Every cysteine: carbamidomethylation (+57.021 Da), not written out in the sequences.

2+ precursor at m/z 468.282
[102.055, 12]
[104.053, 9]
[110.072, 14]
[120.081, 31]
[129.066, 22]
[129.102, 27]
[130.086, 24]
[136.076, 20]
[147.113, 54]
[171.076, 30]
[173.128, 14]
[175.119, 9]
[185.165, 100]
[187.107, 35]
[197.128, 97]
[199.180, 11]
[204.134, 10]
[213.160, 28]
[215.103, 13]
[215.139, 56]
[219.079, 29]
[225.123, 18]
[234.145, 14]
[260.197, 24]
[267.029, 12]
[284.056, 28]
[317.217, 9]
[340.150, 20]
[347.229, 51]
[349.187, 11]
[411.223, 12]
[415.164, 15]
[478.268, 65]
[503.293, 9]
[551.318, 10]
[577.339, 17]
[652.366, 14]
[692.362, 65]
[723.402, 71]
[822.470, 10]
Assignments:
147.113 → y1 +K
234.145 → y2 +S
347.229 → y3 +L
551.318 → y5 +GF
652.366 → y6 +T
723.402 → y7 +A
822.470 → y8 +V
213.160 → b2 +LV
129.102 → y1-H2O
130.086 → y1-NH3
185.165 → a2
120.081 → immonium F
Best match: LVATGFLSK
Certainty: 0.99
Other possibilities: n/a
Modified residues: none | Matched intensity: 39% | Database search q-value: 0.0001 | Source protein: NADH dehydrogenase [ubiquinone] flavoprotein 3, mitochondrial isoform X1 (ndufv3, A0A8M3BCF6) | Organism: Danio rerio | Order taken from the database: G5-F6

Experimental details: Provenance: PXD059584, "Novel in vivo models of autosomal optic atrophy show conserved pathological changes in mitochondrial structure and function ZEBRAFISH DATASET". Sample species: Danio rerio. The sample: material: larval heads. The protease used was trypsin. The mass spectrometer was Q Exactive. Charge deconvolution was applied to those fragments whose charge was readable.